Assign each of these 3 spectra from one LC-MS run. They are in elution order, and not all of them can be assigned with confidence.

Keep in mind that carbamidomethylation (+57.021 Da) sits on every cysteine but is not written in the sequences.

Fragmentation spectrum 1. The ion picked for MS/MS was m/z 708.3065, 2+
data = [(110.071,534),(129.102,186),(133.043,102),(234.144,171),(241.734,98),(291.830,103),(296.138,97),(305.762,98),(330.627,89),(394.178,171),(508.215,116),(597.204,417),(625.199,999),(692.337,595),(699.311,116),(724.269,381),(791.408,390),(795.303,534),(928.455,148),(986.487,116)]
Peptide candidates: none found
Measured neutral mass: 1414.598 Da

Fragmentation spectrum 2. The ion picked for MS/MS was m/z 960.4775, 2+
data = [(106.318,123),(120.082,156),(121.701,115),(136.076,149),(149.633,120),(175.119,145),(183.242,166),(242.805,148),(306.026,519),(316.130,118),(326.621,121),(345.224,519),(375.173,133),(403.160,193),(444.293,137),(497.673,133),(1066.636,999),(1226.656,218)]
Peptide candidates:
1) [Gln->pyro-Glu]-QGFSYQCPQGQVIVAVR (prob. 90%)
Protein: Dermatopontin (DPT, Q07507)
Measured neutral mass: 1918.940 Da
Ion assignments: 120.082 [Imm-F] | 136.076 [Imm-Y] | 175.119 [y1] | 316.130 [b3] | 345.224 [y3] | 403.160 [b4] | 444.293 [y4] | 1066.636 [y10] | 1226.656 [y11]

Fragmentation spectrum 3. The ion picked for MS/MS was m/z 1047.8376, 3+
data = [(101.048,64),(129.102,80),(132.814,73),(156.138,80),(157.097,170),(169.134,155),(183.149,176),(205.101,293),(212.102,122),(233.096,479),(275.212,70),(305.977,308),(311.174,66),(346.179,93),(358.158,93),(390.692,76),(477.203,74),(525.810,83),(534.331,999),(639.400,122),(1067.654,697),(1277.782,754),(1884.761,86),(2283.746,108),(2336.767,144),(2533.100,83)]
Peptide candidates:
1) TMLEDLGM[Oxidation]DDEGDDDPVPLPNVNAAILKK (prob. 60%)
2) none of these (prob. 40%)
Measured neutral mass: 3140.491 Da
Ion assignments: 129.102 [y1-H2O] | 205.101 [a2] | 212.102 [int(PN)] | 233.096 [b2] | 346.179 [b3] | 358.158 [int(LED)] | 534.331 [y10++] | 639.400 [y12++] | 1067.654 [y10] | 1277.782 [y12]

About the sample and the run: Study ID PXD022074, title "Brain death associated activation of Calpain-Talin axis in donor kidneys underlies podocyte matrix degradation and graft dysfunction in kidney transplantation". The analysed material came from Homo sapiens. The digestion used trypsin. Instrument of acquisition: Q Exactive HF.